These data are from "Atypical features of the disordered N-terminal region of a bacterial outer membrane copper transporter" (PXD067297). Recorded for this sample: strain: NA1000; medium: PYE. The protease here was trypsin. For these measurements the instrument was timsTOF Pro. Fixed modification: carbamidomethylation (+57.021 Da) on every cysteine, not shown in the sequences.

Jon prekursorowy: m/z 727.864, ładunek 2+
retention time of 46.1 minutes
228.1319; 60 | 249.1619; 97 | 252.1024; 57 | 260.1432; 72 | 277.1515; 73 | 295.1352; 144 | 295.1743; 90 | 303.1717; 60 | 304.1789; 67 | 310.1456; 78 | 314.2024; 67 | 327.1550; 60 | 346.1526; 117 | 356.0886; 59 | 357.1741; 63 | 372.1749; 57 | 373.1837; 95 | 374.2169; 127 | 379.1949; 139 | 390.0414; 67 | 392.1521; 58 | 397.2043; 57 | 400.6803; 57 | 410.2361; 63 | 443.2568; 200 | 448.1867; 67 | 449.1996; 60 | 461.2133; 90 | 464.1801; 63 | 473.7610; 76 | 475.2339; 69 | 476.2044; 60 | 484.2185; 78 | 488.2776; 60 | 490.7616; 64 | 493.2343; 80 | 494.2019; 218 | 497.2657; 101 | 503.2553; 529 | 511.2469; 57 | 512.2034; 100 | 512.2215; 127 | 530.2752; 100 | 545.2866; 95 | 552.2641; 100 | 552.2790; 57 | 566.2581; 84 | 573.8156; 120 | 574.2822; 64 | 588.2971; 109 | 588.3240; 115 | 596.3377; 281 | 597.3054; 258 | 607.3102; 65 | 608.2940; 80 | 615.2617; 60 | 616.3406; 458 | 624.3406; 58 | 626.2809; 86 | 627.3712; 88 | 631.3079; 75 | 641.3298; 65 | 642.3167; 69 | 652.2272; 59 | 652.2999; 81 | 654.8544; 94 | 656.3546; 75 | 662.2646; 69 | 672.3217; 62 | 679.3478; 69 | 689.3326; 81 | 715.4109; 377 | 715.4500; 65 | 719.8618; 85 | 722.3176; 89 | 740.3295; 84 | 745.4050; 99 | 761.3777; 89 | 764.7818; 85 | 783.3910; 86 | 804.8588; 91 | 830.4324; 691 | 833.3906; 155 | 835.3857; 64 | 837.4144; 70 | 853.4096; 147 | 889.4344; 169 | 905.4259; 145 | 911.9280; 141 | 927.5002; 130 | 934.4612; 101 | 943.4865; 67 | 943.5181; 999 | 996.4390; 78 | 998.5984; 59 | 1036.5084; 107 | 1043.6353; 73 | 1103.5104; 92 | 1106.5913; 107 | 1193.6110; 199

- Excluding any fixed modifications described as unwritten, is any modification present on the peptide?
  None.

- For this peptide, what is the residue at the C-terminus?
  R = arginine.

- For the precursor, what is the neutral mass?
  1453.713 Da, found by subtracting 1.00728 from the m/z and multiplying the difference by 2.

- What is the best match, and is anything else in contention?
  GGFSYLDVIEAQR
Confidence: 99%

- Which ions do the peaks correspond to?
  m/z 303.1717: y2
m/z 374.2169: y3
m/z 503.2553: y4
m/z 616.3406: y5
m/z 715.4109: y6
m/z 830.4324: y7
m/z 943.5181: y8
m/z 1106.5913: y9
m/z 1193.6110: y10
m/z 597.3054: y10++
m/z 512.2215: b5
m/z 740.3295: b7
m/z 545.2866: y9-NH3++
m/z 588.2971: y10-H2O++
m/z 494.2019: b5-H2O
m/z 722.3176: b7-H2O
m/z 934.4612: b9-H2O
m/z 484.2185: a5